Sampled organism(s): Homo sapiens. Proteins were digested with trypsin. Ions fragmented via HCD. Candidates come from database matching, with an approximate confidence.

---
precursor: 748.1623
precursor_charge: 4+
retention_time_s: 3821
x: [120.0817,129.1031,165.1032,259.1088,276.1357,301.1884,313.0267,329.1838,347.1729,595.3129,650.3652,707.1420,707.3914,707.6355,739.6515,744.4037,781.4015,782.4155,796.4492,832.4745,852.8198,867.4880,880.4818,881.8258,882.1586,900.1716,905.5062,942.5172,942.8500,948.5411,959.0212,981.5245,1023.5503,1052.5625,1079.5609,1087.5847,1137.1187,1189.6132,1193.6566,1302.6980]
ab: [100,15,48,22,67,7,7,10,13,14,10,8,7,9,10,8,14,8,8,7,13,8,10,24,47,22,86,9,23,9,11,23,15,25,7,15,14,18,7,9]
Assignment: FQASGLIVKEWNSVKLHATVMNTLFR
ID confidence: high
Bonds covered: 15 of 25
Neutral mass: 2988.620 Da
Annotation: y5+ (650.3652) | y6+ (781.4015) | y7+ (880.4818) | y8+ (981.5245) | y9+ (1052.5625) | y10+ (1189.6132) | y10++ (595.3129) | y11+ (1302.6980) | y16++ (959.0212) | y17++ (1023.5503) | y18++ (1087.5847) | y19++ (1137.1187) | y20++ (1193.6566) | y22+++ (852.8198) | y23+++ (881.8258) | y24+++ (905.5062) | b2+ (276.1357) | b3+ (347.1729) | y12-NH3++ (707.3914) | b2-NH3+ (259.1088) | internal NTL (329.1838) | imm F (120.0817) | y23+++ M+1 (882.1586)